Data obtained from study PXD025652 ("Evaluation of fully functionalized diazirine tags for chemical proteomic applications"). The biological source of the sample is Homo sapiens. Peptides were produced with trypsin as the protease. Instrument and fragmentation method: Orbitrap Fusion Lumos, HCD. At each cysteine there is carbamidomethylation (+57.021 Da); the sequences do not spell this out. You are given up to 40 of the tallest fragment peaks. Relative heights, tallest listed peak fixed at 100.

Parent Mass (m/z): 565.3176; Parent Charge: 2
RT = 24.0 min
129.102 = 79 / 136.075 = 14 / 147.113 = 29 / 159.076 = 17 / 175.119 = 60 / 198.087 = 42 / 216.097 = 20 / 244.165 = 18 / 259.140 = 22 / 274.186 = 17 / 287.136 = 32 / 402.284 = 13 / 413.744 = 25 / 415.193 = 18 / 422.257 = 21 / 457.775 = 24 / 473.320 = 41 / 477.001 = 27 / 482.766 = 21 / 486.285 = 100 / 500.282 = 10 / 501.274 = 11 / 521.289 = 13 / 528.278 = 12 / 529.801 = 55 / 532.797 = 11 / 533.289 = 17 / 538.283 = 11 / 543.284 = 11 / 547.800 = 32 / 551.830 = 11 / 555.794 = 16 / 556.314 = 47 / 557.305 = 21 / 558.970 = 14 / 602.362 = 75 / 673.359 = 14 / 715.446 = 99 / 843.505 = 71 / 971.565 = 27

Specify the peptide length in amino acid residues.
Its length is 11 residues.

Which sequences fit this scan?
{"ASGAQLEAKVR": "confident"}

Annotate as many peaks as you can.
ion	m/z
y9++	486.285
y6	715.446
y5	602.362
y7	843.505
y1	175.119
y10++	529.801
precursor-H2O++	556.314
b3-H2O	198.087
y4	473.320
b4	287.136
y9	971.565
y7-NH3++	413.744
y8++	457.775
a4	259.140
y7++	422.257
b3	216.097
b5	415.193
y2	274.186
b2	159.076
y10-NH3++	521.289
y3	402.284
b6	528.278
a6	500.282